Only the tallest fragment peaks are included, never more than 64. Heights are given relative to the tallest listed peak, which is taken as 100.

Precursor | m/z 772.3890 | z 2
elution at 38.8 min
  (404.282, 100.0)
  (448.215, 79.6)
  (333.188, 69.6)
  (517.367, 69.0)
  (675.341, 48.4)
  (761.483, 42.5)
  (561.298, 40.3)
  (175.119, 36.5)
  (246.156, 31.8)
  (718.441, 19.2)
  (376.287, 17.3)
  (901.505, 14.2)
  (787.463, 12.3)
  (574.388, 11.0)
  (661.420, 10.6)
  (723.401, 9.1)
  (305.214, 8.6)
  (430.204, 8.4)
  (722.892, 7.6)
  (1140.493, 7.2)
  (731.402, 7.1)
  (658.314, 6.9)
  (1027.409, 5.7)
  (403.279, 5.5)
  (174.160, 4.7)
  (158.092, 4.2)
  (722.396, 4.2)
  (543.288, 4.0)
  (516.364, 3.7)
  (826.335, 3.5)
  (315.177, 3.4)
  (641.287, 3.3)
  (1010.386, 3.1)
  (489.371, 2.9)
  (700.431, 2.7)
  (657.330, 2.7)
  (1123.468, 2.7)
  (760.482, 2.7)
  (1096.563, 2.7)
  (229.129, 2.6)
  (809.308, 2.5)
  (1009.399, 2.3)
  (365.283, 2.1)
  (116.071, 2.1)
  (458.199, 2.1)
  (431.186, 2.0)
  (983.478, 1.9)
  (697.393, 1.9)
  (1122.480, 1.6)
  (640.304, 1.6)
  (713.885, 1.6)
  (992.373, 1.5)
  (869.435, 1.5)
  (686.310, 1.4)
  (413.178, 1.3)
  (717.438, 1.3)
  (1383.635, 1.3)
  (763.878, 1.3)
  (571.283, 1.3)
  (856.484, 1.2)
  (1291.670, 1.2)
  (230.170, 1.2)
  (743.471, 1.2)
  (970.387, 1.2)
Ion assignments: {"175.119": "y_1", "246.156": "y_2", "333.188": "y_3", "448.215": "y_4", "561.298": "y_5", "675.341": "y_6", "826.335": "y_7", "970.387": "y_9", "1027.409": "y_10", "1140.493": "y_11", "404.282": "b_1", "517.367": "b_2", "574.388": "b_3", "661.420": "b_4", "718.441": "b_5", "869.435": "b_6", "983.478": "b_7", "1096.563": "b_8", "158.092": "y_1-NH3", "229.129": "y_2-NH3", "315.177": "y_3-H2O", "430.204": "y_4-H2O", "431.186": "y_4-NH3", "543.288": "y_5-H2O", "657.330": "y_6-H2O", "658.314": "y_6-NH3", "809.308": "y_7-NH3", "1009.399": "y_10-H2O", "1010.386": "y_10-NH3", "1122.480": "y_11-H2O", "1123.468": "y_11-NH3", "700.431": "b_5-H2O", "376.287": "a_1", "489.371": "a_2", "763.878": "parent-NH3²⁺", "305.214": "whole tag"}
Shortlist:
  [TMTpro]-VIGSGC[Trioxidation]NLDSAR (prob. 0.90)
Chemical formula: C55[13C]7H107N17[15N]2O24S
Calculated mass: 1542.7633 Da
Backbone bonds with an ion: 11 of 11

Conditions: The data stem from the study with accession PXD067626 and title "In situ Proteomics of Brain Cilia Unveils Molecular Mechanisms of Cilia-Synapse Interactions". The specimen is from Mus musculus. Sample details: extract: streptavidin-enriched biotinylated proteins. For digestion, trypsin was used. Peptides were fragmented with HCD.